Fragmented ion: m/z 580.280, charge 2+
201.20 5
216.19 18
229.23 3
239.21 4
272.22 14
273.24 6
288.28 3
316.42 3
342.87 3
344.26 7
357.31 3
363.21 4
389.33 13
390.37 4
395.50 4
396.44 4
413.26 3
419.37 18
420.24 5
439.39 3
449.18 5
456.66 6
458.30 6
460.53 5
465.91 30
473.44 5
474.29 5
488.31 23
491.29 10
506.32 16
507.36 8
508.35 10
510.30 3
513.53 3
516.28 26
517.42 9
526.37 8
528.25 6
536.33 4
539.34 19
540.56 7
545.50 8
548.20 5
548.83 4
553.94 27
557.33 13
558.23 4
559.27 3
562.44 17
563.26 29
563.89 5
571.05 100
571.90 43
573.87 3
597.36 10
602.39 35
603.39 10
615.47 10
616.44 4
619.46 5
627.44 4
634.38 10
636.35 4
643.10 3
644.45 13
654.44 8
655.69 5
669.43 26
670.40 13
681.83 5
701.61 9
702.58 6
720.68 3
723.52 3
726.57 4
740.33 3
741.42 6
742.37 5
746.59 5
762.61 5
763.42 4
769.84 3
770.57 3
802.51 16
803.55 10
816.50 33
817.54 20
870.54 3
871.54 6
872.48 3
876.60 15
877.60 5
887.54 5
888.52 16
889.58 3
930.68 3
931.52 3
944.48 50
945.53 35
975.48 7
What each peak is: {"b_2": 216.19, "y_2": 272.22, "b_3": 273.24, "b_4": 344.26, "y_3": 419.37, "y_3 isotope": 420.24, "y_4-H2O": 488.31, "b_5": 491.29, "y_4": 506.32, "p-H2O²⁺": 571.05, "b_6-H2O": 636.35, "b_6": 654.44, "y_5": 669.43, "y_5 isotope": 670.40, "b_7": 741.42, "y_6": 816.50, "y_6 isotope": 817.54, "b_8-NH3": 871.54, "b_8-NH3 isotope": 872.48, "y_7": 887.54, "b_8": 888.52, "b_8 isotope": 889.58, "y_8": 944.48, "y_8 isotope": 945.53}
Candidates, best first:
1. SQGAFYSFPR (99%)
Formula: C54H74N14O15
Calculated monoisotopic mass: 1158.5458 Da
Matched intensity: 42%
Bond coverage: 7 of 9
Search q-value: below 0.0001
Observed mass: 1158.545 Da
Residues the ladder does not order: S1-Q2, P9-R10

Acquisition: The study covers Bathymodiolus thermophilus and Bathymodiolus azoricus. The sample: material: gill tissue. Proteins were proteolysed with trypsin. Expect fragment mass errors of up to 0.5 m/z.